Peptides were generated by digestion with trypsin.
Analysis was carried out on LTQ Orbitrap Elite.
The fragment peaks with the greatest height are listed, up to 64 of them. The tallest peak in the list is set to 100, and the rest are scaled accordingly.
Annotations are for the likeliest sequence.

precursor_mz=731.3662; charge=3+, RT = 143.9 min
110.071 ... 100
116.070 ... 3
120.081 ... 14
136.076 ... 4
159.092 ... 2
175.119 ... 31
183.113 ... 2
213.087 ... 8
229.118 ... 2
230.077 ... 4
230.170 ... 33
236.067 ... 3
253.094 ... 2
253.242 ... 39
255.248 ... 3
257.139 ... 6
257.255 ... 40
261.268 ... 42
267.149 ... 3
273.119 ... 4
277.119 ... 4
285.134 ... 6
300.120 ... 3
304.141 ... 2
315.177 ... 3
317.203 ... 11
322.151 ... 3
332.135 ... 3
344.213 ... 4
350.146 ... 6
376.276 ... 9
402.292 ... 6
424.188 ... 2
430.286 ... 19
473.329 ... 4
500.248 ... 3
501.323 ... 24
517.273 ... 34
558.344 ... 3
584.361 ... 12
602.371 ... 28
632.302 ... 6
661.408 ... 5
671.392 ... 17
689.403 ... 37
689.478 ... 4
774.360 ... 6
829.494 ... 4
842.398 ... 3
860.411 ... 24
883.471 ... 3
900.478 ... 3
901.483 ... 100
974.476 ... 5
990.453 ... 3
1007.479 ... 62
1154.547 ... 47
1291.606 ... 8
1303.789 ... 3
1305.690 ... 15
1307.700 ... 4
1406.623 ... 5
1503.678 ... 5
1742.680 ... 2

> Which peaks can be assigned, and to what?
175.119 y1, 517.273 y4, 632.302 y5, 860.411 y7, 1007.479 y8, 1154.547 y9, 1291.606 y10, 1406.623 y11, 1503.678 y12, 317.203 b1, 430.286 b2, 501.323 b3, 602.371 b4, 689.403 b5, 901.483 b7, 273.119 y2-17, 500.248 y4-17, 842.398 y7-18, 990.453 y8-17, 584.361 b4-18, 671.392 b5-18, 883.471 b7-18, 402.292 a2, 473.329 a3, 661.408 a5, 213.087 int. PD, 229.118 int. EV, 230.077 int. DN, 253.094 int. DH, 257.139 int. HF-28, 277.119 int. FE, 285.134 int. HF, 300.120 int. SPD, 350.146 int. PDH, 424.188 int. FFE, 110.071 H immonium, 120.081 F immonium, 230.170 cleaved tag

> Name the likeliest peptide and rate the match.
(+229.16)-SIATSPDHFFEVDNLDR (firm, 99%)

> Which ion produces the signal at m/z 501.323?
m/z 501.323 = b3; the first 3 residues (SIA), charge 1+.